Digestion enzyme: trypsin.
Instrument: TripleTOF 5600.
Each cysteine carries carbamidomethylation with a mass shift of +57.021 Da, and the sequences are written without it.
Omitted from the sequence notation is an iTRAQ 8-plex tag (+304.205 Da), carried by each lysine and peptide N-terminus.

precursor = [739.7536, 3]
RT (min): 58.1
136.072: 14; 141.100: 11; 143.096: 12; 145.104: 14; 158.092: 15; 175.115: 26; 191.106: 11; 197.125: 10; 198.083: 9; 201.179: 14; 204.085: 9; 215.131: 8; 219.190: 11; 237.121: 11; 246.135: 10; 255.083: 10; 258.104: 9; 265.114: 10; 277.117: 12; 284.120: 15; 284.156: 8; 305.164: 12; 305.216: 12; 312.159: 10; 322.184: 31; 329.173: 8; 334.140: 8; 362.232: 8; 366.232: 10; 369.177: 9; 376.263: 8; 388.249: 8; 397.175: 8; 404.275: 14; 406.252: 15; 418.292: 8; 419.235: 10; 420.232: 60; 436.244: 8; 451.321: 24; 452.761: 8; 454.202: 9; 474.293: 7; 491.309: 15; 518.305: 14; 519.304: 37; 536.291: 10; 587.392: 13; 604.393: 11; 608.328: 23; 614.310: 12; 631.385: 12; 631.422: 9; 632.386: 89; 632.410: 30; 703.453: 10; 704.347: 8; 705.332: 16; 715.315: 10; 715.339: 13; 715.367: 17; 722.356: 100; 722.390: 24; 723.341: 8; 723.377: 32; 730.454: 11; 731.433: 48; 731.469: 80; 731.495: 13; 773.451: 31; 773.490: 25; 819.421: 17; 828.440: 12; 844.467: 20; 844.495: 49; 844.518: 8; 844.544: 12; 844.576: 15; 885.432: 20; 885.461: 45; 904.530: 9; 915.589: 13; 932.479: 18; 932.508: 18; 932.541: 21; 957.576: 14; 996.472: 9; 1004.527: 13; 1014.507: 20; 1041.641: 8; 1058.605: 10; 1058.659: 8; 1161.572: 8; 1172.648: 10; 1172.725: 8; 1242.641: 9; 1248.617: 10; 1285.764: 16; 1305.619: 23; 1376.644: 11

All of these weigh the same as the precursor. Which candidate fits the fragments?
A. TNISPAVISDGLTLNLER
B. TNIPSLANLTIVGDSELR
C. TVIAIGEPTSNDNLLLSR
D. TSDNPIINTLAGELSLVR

D fits best. Ion types: b and y; matched: 0 for A, 1 for B, 0 for C and 11 for D.

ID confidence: confident
Annotation:
158.092: y1-NH3
305.216: tag ion
587.392: y5
608.328: b3
704.347: b4-H2O
705.332: b4-NH3
722.356: b4
773.451: y7
819.421: b5
844.495: y8
932.508: b6
957.576: y9
1058.605: y10
1172.648: y11
1242.641: b9-H2O
1285.764: y12